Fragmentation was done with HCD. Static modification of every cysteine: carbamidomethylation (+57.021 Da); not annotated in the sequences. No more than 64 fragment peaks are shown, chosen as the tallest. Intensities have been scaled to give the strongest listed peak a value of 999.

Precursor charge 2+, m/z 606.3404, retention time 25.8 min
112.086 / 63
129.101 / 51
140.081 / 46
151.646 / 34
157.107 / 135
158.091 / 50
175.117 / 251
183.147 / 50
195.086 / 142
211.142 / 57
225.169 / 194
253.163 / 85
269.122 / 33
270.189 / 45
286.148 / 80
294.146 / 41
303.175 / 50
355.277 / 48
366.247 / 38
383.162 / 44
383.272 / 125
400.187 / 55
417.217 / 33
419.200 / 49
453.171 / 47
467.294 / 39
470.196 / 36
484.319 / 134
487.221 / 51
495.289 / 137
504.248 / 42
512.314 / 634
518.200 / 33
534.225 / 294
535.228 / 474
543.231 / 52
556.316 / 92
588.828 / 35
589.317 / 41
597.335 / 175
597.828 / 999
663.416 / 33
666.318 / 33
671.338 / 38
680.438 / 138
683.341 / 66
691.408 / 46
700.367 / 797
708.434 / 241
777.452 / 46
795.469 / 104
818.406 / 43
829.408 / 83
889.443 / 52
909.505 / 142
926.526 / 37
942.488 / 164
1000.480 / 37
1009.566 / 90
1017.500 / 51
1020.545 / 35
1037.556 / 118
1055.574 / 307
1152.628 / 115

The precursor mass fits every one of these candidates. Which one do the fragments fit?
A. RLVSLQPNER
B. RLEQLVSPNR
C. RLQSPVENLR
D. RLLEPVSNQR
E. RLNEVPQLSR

Candidate D: RLLEPVSNQR. How many b and y ions match? 5 for A, 5 for B, 5 for C, 15 for D and 5 for E.

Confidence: secure
Labelled peaks:
597.83,p-NH3++
700.37,y6+
512.31,b4+
1055.57,y9+
175.12,y1+
708.43,b6+
597.34,p-H2O++
942.49,y8+
909.51,b8+
680.44,a6+
495.29,b4-NH3+
157.11,y1-H2O+
484.32,a4+
383.27,b3+
1037.56,b9+
795.47,b7+
1009.57,a9+
253.16,b2-NH3+
829.41,y7+
286.15,y2-NH3+
683.34,y6-NH3+
112.09,imm(R-NH3)
400.19,y3-NH3+
487.22,y4-NH3+
303.18,y2+
158.09,y1-NH3+
355.28,a3+
777.45,b7-H2O+
691.41,b6-NH3+
270.19,b2+
504.25,y4+
366.25,b3-NH3+
1020.55,b9-NH3+
417.22,y3+